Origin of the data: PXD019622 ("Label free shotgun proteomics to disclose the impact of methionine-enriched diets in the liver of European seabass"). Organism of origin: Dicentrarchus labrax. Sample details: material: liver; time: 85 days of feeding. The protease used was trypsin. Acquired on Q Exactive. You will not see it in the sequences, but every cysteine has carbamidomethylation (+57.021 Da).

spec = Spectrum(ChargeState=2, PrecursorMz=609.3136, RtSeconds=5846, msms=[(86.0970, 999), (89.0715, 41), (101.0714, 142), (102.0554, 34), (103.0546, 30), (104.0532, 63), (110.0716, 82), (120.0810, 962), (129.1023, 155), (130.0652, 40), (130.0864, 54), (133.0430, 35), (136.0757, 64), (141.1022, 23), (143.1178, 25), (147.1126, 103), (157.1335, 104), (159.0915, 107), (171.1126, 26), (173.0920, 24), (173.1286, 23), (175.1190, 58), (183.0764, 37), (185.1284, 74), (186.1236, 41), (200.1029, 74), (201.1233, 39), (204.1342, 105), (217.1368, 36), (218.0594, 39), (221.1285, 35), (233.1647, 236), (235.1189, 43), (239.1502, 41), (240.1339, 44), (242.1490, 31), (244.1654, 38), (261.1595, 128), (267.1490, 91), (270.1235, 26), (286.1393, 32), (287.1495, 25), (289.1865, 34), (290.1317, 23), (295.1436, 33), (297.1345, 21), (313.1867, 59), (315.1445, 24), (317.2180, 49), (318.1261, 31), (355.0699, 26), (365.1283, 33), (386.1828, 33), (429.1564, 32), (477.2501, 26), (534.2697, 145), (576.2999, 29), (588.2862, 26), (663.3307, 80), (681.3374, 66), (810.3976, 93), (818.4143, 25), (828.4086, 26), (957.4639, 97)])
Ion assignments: 147.1126 y1 +K | 289.1865 y3 +AA | 576.2999 y6 +SAE | 663.3307 y7 +S | 810.3976 y8 +F | 957.4639 y9 +F | 261.1595 b2 +IF | 129.1023 y1-H2O | 130.0864 y1-NH3 | 201.1233 y2-NH3 | 233.1647 a2 | 267.1490 int. FF-CO | 295.1436 int. FF | 86.0970 immonium L/I | 102.0554 immonium E | 120.0810 immonium F
Sequences that fit: {"IFFFSSAEAAK": "firm, 99%"}
Modifications: none
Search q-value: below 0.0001
Protein: AB hydrolase-1 domain-containing protein (ephx2, A0A8C4DTQ7)
Neutral mass: 1216.613 Da
Order not shown by the fragments: I1-F2, S6-E8
Likely interfering peptide: IAQWMIQKPHNVGTFFGCIGK/4 at m/z 608.81, with 185.1284 b2 | 204.1342 y2 | 313.1867 b3 | 317.2180 y3 | 477.2501 y4 | 534.2697 y5 | 681.3374 y6 | 828.4086 y7